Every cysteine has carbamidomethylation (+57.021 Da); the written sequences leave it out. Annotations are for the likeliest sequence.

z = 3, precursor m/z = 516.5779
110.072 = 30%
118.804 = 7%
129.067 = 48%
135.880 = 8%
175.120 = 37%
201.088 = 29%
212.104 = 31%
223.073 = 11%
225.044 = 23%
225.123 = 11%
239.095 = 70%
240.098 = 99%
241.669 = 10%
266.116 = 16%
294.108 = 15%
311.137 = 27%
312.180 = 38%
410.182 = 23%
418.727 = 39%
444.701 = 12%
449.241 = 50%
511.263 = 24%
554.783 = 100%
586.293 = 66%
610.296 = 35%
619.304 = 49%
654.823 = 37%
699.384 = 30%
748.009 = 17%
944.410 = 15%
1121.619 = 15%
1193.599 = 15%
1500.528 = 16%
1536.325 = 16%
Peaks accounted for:
  175.120 y1
  312.180 y2
  449.241 y3
  225.123 y3²⁺
  586.293 y4
  699.384 y5
  418.727 y6²⁺
  511.263 y8²⁺
  554.783 y9²⁺
  619.304 y10²⁺
  654.823 y11²⁺
  240.098 b2
  311.137 b3
  610.296 y10-H2O²⁺
  223.073 b2-NH3
  294.108 b3-NH3
  212.104 a2
  201.088 AE internal
  410.182 SGQH internal
  110.072 imm H
Leading candidate: [Gln->pyro-Glu]-QQAESGQHIHHHR [99%]
Mods: cyclisation to pyroglutamate on the N-terminus | Monoisotopic mass: 1546.7138 Da | Precursor mass error: -1.2 ppm | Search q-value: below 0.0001 | Residues whose order the peaks leave open: Q1-Q2, G6-Q7

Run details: Cleaved with trypsin. Fragmentation was done with HCD.